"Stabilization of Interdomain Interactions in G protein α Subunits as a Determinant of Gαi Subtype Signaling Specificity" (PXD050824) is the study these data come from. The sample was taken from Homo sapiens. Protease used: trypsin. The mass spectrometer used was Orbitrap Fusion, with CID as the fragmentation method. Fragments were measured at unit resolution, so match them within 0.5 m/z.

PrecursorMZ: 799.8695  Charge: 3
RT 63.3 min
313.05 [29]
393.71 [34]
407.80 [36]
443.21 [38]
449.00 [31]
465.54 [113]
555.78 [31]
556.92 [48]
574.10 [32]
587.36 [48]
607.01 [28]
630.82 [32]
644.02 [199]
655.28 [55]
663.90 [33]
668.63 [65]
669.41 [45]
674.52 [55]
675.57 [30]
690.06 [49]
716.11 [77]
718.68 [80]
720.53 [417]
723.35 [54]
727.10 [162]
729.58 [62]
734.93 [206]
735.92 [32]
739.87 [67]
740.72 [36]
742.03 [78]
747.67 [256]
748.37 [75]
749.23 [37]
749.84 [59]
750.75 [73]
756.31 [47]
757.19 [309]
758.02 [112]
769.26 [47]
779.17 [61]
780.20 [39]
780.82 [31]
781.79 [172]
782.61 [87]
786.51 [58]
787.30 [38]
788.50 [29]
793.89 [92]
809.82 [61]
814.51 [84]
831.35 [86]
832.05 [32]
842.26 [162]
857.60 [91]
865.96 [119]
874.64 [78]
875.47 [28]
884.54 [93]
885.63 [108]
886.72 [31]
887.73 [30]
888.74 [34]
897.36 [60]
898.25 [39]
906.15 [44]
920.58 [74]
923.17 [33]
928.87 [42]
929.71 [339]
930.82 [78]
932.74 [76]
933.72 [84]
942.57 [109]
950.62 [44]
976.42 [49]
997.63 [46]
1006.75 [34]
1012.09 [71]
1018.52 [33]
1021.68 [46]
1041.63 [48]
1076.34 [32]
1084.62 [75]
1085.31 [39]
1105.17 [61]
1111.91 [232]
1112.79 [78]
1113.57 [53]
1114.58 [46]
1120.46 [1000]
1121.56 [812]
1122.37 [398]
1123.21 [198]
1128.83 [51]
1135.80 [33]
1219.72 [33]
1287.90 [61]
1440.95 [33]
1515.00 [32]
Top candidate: (+229.16)-K(+229.16)QVAPEK(+229.16)PVK(+229.16)K(+229.16)
Estimated probability: 98%
Alternatives: none close
Formula: C97[13C]20H202N21[15N]5O25; Calculated mass: 2396.5857 Da; Precursor mass error: +0.4 ppm; Share of listed intensity explained: 23%; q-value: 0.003; Protein: Activated RNA polymerase II transcriptional coactivator p15 (SUB1, P53999); Taxon: Homo sapiens
Assigned peaks: 465.54 y4++ | 587.36 b1 | 644.02 y5++ | 734.93 b7++ | 757.19 y7++ | 793.89 prec-H2O+++ | 814.51 b3 | 842.26 y9++ | 857.60 a4 | 885.63 b4 | 886.72 b4 isotope | 906.15 y10++ | 929.71 y4 | 930.82 y4 isotope | 1111.91 b6 | 1112.79 b6 isotope